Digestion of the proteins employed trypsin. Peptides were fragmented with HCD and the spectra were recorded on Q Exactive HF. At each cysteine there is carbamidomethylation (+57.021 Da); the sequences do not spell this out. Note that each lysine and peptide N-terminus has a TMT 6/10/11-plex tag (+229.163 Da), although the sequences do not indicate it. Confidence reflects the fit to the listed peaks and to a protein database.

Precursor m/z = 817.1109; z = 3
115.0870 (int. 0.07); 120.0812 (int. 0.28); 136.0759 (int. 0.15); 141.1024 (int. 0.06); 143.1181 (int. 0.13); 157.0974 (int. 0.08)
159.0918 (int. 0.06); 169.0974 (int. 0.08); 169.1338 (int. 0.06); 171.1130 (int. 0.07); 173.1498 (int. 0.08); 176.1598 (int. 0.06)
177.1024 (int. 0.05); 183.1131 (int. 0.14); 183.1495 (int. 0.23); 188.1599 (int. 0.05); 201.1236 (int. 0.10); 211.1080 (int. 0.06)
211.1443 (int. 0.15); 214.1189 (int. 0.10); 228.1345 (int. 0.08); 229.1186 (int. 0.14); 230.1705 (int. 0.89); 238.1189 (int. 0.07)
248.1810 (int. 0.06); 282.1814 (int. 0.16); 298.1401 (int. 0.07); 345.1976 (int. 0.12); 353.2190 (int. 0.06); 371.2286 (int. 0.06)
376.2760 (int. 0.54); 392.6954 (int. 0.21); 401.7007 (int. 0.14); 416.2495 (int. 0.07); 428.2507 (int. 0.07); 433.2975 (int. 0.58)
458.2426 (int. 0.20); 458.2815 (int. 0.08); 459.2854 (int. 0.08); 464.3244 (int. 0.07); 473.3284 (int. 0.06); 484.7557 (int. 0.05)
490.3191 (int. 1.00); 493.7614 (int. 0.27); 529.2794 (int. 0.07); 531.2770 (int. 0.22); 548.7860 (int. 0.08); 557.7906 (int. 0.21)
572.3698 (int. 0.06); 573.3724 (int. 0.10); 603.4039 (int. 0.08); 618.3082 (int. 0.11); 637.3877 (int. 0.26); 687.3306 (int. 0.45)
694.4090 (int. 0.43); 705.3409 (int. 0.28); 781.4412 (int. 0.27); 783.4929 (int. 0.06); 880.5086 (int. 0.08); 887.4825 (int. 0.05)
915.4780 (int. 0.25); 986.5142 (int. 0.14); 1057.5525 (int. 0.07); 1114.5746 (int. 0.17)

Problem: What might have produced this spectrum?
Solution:
1. WDSSPLAAGIGGVEVSGFGGK (prob. 0.99)

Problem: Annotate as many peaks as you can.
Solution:
immonium F: 120.0812
internal GI-CO: 143.1181
internal GV: 157.0974
immonium W: 159.0918
internal GI: 171.1130
internal PL-CO: 183.1495
internal VE-CO: 201.1236
internal VE-H2O: 211.1080
internal PL: 211.1443
internal GGV: 214.1189
internal GIG: 228.1345
internal VE: 229.1186
cleaved tag: 230.1705
internal PLA: 282.1814
internal PLAA: 353.2190
y(1): 376.2760
b(1): 416.2495
y(2): 433.2975
y(3): 490.3191
b(2): 531.2770
b(3): 618.3082
y(4): 637.3877
b(4)-H2O: 687.3306
y(5): 694.4090
b(4): 705.3409
y(6): 781.4412
y(7): 880.5086
a(6): 887.4825
b(6): 915.4780
b(7): 986.5142
b(8): 1057.5525
b(9): 1114.5746

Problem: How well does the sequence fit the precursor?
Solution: The error is +2.2 ppm relative to the theoretical m/z of 817.1091.

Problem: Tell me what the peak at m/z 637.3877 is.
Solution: m/z 637.3877 is y(4): the last 4 residues (FGGK), charge 1+.